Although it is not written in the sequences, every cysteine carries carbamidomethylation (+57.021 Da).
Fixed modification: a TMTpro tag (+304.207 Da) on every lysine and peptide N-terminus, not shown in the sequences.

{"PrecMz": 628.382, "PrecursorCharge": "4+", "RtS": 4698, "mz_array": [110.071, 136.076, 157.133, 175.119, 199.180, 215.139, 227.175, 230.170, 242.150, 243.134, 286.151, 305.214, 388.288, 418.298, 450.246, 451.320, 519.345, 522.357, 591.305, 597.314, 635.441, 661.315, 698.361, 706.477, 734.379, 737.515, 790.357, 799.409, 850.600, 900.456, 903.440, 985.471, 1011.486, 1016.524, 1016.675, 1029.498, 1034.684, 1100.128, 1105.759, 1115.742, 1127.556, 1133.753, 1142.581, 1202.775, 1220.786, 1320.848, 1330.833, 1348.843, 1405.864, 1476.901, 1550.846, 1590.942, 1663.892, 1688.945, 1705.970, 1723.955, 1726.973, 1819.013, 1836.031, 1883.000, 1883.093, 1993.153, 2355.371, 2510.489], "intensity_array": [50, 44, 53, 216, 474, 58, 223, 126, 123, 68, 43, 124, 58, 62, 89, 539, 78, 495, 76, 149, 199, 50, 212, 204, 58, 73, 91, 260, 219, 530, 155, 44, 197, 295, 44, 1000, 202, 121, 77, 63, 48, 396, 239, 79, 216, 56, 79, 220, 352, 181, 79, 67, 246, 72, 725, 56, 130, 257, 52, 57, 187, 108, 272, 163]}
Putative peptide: KLPSVSQGANDVALAK
How sure: 0.99
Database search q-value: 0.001
Protein match: Cytospin-A (Specc1l, Q2KN98)
Organism: Mus musculus
Observed mass: 2509.499 Da
Ion assignments: 1705.970 is b11 | 451.320 is y1 | 522.357 is y2 | 1133.753 is b5 | 1405.864 is b8 | 1348.843 is b7 | 850.600 is b2 | 1220.786 is b6 | 706.477 is y4 | 1034.684 is b4 | 635.441 is y3 | 1476.901 is b9 | 305.214 is tag ion | 1330.833 is b7-H2O | 1202.775 is b6-H2O | 1105.759 is a5 | 737.515 is b1 | 1688.945 is b11-NH3 | 1590.942 is b10 | 1115.742 is b5-H2O | 1320.848 is a7 | 1016.675 is b4-H2O

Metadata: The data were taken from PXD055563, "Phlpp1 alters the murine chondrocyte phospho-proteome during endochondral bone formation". Sampled organism(s): Mus musculus. Conditions of this sample: material: chondrocytes; extract: total protein (unenriched); fraction: 04. Proteolysis: trypsin. The data come from Orbitrap Fusion Lumos.